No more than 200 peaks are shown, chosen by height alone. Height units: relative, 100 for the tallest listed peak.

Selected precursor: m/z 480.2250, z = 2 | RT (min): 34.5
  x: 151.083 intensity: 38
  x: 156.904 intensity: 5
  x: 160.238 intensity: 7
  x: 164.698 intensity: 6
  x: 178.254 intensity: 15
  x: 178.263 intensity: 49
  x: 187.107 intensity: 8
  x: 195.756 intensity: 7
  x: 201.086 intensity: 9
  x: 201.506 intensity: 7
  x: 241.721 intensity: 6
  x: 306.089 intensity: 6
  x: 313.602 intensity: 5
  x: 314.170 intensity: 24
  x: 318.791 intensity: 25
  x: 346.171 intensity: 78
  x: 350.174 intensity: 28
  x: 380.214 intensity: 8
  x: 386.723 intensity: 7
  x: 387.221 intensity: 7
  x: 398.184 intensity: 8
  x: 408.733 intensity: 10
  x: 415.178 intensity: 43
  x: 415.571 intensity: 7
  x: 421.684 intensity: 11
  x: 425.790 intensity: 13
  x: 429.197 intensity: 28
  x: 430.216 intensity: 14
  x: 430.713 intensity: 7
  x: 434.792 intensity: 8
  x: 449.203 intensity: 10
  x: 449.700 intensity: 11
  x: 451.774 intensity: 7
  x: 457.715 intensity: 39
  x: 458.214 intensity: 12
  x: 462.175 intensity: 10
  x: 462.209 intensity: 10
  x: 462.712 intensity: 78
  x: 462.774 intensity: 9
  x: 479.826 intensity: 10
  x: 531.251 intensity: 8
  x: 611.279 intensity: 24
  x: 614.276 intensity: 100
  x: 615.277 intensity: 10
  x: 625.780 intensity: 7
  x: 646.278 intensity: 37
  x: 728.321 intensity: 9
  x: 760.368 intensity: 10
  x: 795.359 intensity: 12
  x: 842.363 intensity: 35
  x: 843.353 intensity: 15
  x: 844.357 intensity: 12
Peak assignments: 201.086: b2, 314.170: b3, 346.171: y3, 415.178: EIDG internal, 429.197: b4, 531.251: y5, 614.276: b6, 615.277: b6 iso1, 646.278: y6, 728.321: b7, 842.363: b8
First choice: AEIDGQNNV
Chance of being right: 0.99
Alternative assignments: none found
Modified residues: none
Chemical formula: C38H62N12O17
Theoretical neutral mass: 958.4356 Da
Precursor mass error: -0.1 ppm
Intensity explained: 39%
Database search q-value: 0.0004

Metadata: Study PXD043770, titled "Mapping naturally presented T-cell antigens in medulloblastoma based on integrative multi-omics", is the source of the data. This sample is of Homo sapiens origin. Recorded for this sample: material: brain tumor tissue; clinical group: medulloblastoma; extract: HLA class I immunoprecipitation (W6/32). There was no protease digestion in this experiment. The instrument was Orbitrap Fusion Lumos, and the fragmentation method was CID.